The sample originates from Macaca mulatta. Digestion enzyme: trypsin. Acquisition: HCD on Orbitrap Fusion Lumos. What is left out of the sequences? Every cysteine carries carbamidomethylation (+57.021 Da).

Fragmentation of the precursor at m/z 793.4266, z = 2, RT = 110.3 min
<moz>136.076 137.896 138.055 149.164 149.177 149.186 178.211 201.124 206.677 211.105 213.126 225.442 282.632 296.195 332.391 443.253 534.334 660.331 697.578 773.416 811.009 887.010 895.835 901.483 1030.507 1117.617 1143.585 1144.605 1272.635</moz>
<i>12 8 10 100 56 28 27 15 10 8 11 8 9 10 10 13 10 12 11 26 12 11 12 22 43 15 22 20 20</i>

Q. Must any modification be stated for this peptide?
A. No, none to report.

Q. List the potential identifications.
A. LSLEIEQLELQRD, 99%

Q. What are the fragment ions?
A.
ion	m/z
b2	201.124
b3-18	296.195
b4	443.253
y5	660.331
y6	773.416
y7	901.483
y8	1030.507
y9	1143.585
y10	1272.635

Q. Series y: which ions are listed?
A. y5, y6, y7, y8, y9 and y10.

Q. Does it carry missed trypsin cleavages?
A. 1 skipped, after R12.

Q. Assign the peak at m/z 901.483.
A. The peak at m/z 901.483 belongs to y7, i.e. the last 7 residues (QLELQRD), charge 1+.